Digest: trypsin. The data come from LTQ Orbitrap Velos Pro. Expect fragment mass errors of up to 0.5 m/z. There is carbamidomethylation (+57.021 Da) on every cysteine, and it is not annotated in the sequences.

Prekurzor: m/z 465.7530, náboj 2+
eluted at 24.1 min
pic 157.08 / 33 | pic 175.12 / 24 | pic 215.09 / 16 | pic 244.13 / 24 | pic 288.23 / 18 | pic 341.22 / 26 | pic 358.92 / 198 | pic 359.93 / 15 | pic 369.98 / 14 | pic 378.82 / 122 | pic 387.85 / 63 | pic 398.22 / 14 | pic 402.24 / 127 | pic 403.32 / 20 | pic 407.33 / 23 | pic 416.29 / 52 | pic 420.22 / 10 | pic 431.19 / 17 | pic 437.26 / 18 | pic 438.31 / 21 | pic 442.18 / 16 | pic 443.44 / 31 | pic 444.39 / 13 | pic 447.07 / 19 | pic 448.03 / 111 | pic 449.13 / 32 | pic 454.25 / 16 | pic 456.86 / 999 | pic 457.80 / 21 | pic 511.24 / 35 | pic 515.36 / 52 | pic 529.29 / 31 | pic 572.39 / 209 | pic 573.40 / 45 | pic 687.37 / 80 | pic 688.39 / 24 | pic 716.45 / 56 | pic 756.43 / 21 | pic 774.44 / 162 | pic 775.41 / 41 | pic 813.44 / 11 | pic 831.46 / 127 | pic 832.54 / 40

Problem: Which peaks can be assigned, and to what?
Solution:
- y1 +R, 175.12
- y2 +I, 288.23
- y3 +N, 402.24
- y4 +I, 515.36
- y5 +G, 572.39
- y6 +D, 687.37
- y7 +S, 774.44
- y7++, 387.85
- y8 +G, 831.46
- b3 +VGS, 244.13
- b6 +DGI, 529.29
- y7-H2O++, 378.82
- y8-H2O, 813.44
- b4-H2O, 341.22
- b5-H2O, 398.22
- b6-H2O, 511.24
- precursor-H2O++, 456.86
- y3 M+1, 403.32
- y5 M+1, 573.40
- y6 M+1, 688.39
- y7 M+1, 775.41
- y8 M+1, 832.54

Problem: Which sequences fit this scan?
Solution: VGSDGINIR
Probability: 99%
Other possibilities: none close

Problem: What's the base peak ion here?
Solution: m/z 456.86, ion precursor-H2O++, the whole peptide after loss of water.